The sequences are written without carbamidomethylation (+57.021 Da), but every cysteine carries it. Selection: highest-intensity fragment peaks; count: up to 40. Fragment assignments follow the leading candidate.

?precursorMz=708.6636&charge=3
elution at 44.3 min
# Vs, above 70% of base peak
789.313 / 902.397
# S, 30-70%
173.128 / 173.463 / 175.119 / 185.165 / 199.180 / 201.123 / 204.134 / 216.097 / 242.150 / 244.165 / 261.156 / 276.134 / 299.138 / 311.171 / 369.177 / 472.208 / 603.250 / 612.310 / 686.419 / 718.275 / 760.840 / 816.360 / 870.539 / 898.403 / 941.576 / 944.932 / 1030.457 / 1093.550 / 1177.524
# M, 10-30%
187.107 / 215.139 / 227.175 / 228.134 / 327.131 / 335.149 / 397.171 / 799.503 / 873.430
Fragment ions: {"175.119": "y1", "335.149": "y2", "472.208": "y3", "603.250": "y4", "718.275": "y5", "789.313": "y6", "902.397": "y7", "1030.457": "y8", "1177.524": "y9", "760.840": "y12^2+", "898.403": "y14^2+", "201.123": "b2", "816.360": "y13-NH3^2+", "311.171": "b3-H2O", "173.128": "a2", "216.097": "int SQ", "242.150": "int QL", "276.134": "int QF"}
Sequences that fit:
* LSQFQNTQFQLADMHCR: 99%
Modified residues: only the fixed ones
Calculated monoisotopic mass: 2122.9677 Da
Intensity explained: 53%
Precursor neutral mass: 2122.969 Da
Residues the ladder does not order: L1-S2, F4-Q5, N6-Q8

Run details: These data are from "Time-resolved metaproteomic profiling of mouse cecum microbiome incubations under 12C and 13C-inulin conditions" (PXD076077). Protease used: trypsin. Acquired on Orbitrap Fusion with HCD.